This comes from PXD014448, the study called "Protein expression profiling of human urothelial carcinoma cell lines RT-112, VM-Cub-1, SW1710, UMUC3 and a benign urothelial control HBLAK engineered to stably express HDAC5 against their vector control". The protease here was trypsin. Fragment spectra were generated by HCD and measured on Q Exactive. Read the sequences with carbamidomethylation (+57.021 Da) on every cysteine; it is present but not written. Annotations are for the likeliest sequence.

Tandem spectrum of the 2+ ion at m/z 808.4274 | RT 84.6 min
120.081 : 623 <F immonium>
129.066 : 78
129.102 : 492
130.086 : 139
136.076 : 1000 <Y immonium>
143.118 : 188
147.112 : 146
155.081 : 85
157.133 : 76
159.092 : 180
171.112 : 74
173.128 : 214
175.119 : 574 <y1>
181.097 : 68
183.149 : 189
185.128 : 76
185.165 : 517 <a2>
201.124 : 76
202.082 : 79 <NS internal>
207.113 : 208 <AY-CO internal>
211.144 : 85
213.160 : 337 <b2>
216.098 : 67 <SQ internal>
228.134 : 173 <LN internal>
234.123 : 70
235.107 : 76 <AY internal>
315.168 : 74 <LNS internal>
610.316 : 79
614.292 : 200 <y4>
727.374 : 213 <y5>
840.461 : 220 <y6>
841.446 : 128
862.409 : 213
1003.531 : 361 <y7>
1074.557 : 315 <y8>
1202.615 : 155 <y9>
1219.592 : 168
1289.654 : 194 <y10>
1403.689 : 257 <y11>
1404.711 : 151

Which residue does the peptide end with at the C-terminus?
Arginine (R)

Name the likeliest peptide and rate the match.
#1 VLNSQAYLLFYER - almost certain, 99%

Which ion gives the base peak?
Peak at m/z 136.076, assigned Y immonium: the immonium ion of tyrosine.

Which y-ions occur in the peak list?
y1, y4, y5, y6, y7, y8, y9, y10 and y11.

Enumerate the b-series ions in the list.
b2.